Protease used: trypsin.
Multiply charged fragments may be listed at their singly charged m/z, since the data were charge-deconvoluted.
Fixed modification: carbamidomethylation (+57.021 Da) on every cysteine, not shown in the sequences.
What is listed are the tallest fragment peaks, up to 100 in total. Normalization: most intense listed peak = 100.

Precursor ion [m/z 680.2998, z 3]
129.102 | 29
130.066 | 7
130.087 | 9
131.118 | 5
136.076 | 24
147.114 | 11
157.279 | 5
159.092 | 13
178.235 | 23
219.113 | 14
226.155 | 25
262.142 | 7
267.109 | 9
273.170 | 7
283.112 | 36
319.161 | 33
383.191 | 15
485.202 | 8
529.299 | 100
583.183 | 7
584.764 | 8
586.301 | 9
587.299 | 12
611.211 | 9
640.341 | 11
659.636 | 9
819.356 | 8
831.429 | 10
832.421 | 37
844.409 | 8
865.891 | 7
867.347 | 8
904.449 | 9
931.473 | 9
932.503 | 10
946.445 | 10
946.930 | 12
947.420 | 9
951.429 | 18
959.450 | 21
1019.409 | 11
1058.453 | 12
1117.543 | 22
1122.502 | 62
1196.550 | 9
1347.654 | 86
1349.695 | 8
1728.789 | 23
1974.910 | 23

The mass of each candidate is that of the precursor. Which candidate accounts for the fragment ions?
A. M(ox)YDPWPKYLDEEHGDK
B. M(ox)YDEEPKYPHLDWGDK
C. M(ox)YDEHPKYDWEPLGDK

Result: C, M(ox)YDEHPKYDWEPLGDK.

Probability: 99%
Fragment ions: y1 147.114; y2 262.142; y3 319.161; y5 529.299; y7 844.409; y8 959.450; y9 1122.502; y11 1347.654; y14 1728.789; y15^2 946.445; y1-H2O 129.102; y1-NH3 130.087; y6-H2O 640.341; a2 283.112; internal PK 226.155; internal EH 267.109; internal PLGD 383.191; imm(Y) 136.076; imm(W) 159.092